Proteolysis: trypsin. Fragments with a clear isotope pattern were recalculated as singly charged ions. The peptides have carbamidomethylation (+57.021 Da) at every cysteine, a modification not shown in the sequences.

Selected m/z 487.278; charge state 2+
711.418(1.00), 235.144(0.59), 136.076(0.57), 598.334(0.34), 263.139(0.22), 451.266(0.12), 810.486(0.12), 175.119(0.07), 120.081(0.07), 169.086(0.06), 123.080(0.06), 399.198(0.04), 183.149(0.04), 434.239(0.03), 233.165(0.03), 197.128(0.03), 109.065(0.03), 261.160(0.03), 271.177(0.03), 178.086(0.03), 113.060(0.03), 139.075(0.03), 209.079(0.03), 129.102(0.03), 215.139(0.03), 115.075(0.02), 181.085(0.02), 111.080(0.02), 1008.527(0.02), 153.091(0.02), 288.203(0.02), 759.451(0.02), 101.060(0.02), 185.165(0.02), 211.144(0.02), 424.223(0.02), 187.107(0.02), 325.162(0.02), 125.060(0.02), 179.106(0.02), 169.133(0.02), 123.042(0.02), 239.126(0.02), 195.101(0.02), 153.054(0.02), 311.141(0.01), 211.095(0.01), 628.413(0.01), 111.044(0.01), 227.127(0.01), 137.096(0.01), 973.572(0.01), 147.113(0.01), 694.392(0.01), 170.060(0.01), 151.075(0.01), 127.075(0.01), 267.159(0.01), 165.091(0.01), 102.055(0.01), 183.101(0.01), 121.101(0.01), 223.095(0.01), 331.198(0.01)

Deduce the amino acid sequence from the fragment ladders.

The 2+ precursor ion, m/z 487.278, has neutral mass 972.541 Da.

y series, C-terminal end first, starting from the mass of water plus a proton (19.018):
y1 175.119: +156.101 = R
y2 288.203: +113.084 = L/I
y3 451.266: +163.063 = Y
y4 598.334: +147.068 = F
y5 711.418: +113.084 = L/I
y6 810.486: +99.068 = V
Mass difference, last y ion to MH+: 163.06 = Y

It matches YVLFYIR, which is 972.543 Da by calculation. Caveat: nothing in these steps tells L from I.

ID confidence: near certain, 99%
Ions assigned: 120.081 [imm F]; 136.076 [imm Y]; 175.119 [y1+]; 233.165 [internal LF-CO]; 235.144 [a2+]; 261.160 [internal LF]; 263.139 [b2+]; 271.177 [y2-NH3+]; 288.203 [y2+]; 311.141 [internal FY]; 424.223 [internal LFY]; 434.239 [y3-NH3+]; 451.266 [y3+]; 598.334 [y4+]; 694.392 [y5-NH3+]; 711.418 [y5+]; 810.486 [y6+]